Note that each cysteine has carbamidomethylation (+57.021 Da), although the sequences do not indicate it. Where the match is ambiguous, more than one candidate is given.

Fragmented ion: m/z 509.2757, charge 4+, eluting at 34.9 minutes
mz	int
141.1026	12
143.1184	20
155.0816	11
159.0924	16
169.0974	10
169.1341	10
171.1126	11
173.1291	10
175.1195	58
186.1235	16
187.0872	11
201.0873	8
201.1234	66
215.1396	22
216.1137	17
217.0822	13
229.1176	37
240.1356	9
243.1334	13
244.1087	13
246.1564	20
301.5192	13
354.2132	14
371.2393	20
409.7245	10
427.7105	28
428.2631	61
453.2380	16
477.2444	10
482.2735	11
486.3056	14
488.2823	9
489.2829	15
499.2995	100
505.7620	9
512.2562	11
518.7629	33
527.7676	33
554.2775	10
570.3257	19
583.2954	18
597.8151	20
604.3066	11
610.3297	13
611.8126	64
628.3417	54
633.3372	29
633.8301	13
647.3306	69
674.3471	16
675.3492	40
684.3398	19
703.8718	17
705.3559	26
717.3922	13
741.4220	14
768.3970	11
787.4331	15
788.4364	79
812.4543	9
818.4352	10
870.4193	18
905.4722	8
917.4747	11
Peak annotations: {"y1": 175.1195, "y3": 371.2393, "y3²⁺": 186.1235, "y4": 428.2631, "y5": 499.2995, "y6": 628.3417, "y7": 741.4220, "y8": 812.4543, "b7²⁺": 427.7105, "b8²⁺": 477.2444, "b9²⁺": 527.7676, "b11²⁺": 611.8126, "b12²⁺": 647.3306, "b13²⁺": 703.8718, "b14²⁺": 768.3970, "y3-NH3": 354.2132, "y5-NH3": 482.2735, "y6-H2O": 610.3297, "b9-H2O²⁺": 518.7629, "PA-CO internal": 141.1026, "GP internal": 155.0816, "PA internal": 169.0974, "VT-CO internal": 173.1291, "EA internal": 201.0873, "VT internal": 201.1234, "LE-CO internal": 215.1396, "EV internal": 229.1176, "PAA internal": 240.1356, "LE internal": 243.1334}
Best match: RRGEPEEVTPAALEAGPVR [high]
Explained intensity: 58%; Cleavages seen: 10 of 18; Protein: Sensory transduction protein RegX3 (OGH68_16630, A0ABY6I7Q9); Location: 118-136; Organism: Streptomyces peucetius; Precursor neutral mass: 2033.074 Da

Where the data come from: The sample derives from Streptomyces peucetius subsp. caesius. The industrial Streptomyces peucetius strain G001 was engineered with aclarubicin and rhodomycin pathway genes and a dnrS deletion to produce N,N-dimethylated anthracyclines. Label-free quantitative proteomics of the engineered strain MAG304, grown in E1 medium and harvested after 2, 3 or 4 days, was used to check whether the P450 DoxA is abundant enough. Proteolytic enzyme: trypsin. Instrument = Q Exactive HF; fragmentation = HCD.